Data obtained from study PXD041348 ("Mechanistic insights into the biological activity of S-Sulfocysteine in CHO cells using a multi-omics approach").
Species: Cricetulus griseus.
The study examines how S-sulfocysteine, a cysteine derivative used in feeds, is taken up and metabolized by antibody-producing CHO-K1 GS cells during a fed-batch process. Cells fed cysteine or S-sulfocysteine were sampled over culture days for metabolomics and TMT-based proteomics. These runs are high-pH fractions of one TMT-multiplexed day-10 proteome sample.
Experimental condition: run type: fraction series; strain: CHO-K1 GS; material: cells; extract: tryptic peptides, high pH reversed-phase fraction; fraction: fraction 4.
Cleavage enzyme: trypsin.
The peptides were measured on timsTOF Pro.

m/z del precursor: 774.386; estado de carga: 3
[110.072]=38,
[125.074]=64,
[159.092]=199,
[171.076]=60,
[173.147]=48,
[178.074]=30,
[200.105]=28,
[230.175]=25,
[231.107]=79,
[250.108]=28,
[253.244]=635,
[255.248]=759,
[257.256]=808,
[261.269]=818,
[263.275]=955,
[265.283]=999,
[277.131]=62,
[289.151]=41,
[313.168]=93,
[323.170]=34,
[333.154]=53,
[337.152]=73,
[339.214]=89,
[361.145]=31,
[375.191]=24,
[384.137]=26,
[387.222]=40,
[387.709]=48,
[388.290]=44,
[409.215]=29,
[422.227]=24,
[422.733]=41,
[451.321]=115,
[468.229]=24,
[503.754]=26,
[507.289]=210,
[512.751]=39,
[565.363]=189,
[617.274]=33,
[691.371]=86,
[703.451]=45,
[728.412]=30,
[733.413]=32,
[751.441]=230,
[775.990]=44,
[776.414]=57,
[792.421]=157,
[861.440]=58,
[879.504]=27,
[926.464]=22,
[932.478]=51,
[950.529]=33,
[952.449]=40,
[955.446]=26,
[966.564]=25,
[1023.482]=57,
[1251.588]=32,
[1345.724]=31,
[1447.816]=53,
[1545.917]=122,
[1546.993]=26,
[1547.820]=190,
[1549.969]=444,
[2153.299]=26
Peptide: (+304.21)-MAPSTC(+57.02)ASTGSSQWNK(+304.21), probability 90%
Modified residues: a TMTpro tag on the N-terminus, carbamidomethylation on C6 and a TMTpro tag on K16
Chemical formula: C85[13C]14H159N23[15N]4O32S2
Share of listed intensity explained: 15%
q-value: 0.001
Precursor neutral mass: 2320.136 Da
Residues the ladder does not order: M1-A2, P3-S4, S8-S12
Peak annotations: 451.321 y1, 565.363 y2, 751.441 y3, 879.504 y4, 507.289 b2, 691.371 b4, 792.421 b5, 952.449 b6, 1023.482 b7, 159.092 imm(W)